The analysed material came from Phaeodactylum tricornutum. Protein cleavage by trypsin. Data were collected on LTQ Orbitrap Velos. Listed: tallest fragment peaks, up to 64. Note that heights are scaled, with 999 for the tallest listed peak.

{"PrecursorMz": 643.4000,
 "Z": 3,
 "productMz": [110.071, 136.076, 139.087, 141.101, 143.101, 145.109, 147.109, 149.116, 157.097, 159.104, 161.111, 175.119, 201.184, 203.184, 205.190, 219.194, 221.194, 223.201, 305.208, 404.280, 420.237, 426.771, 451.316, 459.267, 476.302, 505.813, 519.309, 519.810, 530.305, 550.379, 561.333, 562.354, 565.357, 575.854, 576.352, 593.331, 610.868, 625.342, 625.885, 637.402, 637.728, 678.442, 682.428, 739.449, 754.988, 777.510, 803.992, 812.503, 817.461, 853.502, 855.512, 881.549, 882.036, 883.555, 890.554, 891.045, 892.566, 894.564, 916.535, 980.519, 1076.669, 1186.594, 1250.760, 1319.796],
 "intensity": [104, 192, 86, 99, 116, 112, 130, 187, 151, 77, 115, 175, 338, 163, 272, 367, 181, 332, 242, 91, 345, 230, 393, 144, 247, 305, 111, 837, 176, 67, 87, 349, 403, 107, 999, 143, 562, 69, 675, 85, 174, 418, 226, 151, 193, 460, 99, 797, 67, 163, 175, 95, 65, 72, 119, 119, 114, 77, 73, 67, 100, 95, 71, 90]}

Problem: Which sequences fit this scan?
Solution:
  [iTRAQ8plex]-DK[iTRAQ8plex]WIVLNK[iTRAQ8plex]: fairly confident, 90%

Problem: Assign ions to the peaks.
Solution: y1+ = 451.316, y2+ = 565.357, y3+ = 678.442, y4+ = 777.510, y6+ = 1076.669, y7++ = 754.988, b1+ = 420.237, b2++ = 426.771, b3++ = 519.810, b4++ = 576.352, b5+ = 1250.760, b5++ = 625.885, b6++ = 682.428, b7++ = 739.449, precursor-H2O+++ = 637.402, precursor-NH3+++ = 637.728, whole tag = 305.208

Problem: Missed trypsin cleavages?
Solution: The sequence shows 1: after K2.